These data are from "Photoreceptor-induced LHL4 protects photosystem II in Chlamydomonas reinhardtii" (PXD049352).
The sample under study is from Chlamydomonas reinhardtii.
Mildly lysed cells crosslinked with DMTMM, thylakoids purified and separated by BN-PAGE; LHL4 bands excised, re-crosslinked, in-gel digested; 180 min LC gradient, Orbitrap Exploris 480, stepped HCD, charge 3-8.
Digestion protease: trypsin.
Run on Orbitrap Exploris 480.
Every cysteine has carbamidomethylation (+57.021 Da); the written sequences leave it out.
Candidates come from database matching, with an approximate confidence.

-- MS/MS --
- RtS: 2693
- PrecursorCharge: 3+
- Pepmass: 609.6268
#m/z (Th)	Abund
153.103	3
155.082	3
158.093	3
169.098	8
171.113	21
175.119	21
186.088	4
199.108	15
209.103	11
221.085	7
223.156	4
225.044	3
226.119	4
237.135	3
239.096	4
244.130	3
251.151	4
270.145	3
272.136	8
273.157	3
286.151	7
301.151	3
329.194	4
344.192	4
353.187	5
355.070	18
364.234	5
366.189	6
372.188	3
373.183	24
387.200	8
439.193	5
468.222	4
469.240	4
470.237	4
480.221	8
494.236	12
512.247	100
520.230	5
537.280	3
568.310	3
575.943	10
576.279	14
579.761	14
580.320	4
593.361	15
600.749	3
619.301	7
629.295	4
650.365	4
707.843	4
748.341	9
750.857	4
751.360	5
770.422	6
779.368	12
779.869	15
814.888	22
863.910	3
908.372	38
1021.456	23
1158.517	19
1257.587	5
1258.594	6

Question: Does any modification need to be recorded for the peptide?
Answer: No, none to report.

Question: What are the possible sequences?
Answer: TPAGSGVVHICEVNACR, probability 99%

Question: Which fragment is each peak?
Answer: 158.09 = y1-17; 171.11 = a2; 175.12 = y1; 199.11 = b2; 226.12 = internal-PAG; 244.13 = internal-SGV; 270.15 = b3; 301.15 = internal-GSGV; 469.24 = internal-PAGSGV; 520.23 = y4; 575.94 = y16^3; 576.28 = y16^3 isotope; 579.76 = y9^2; 619.30 = y5; 629.30 = y10^2; 748.34 = y6; 750.86 = y13^2; 751.36 = y13^2 isotope; 779.37 = y14^2; 779.87 = y14^2 isotope; 814.89 = y15^2; 908.37 = y7; 1021.46 = y8; 1158.52 = y9; 1257.59 = y10; 1258.59 = y10 isotope